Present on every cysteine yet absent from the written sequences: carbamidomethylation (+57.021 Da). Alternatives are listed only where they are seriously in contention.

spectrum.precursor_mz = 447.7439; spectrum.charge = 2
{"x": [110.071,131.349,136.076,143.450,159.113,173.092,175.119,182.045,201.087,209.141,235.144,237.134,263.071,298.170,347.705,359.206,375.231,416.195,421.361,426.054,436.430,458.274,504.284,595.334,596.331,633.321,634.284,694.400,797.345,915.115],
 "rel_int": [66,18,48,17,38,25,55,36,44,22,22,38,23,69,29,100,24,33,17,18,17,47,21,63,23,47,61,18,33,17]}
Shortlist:
#1 AEVHVPSR (firm)
Chemical formula: C38H63N13O12 | Calculated mass: 893.4719 Da | Backbone bonds with an ion: 5 of 7 | Measured neutral mass: 893.473 Da
Assignments: {"110.071": "Imm-H", "173.092": "a2", "175.119": "y1", "201.087": "b2", "209.141": "int VH-CO", "237.134": "int VH", "298.170": "y5^2", "347.705": "y6^2", "359.206": "y3", "458.274": "y4", "595.334": "y5", "694.400": "y6"}

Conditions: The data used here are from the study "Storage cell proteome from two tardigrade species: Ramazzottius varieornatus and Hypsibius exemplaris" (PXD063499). Species listed for the study: Ramazzottius varieornatus and Hypsibius exemplaris. Two tardigrade species with different desiccation tolerance were compared by proteomics of their isolated storage cells, aiming to identify protein differences that could explain the tolerance disparity. Storage cells were isolated from starved adult animals of each species. Sample conditions: material: storage cells; treatment: starved 48 h. Enzyme: trypsin. Mass spectrometer Orbitrap Exploris 480, fragmentation HCD.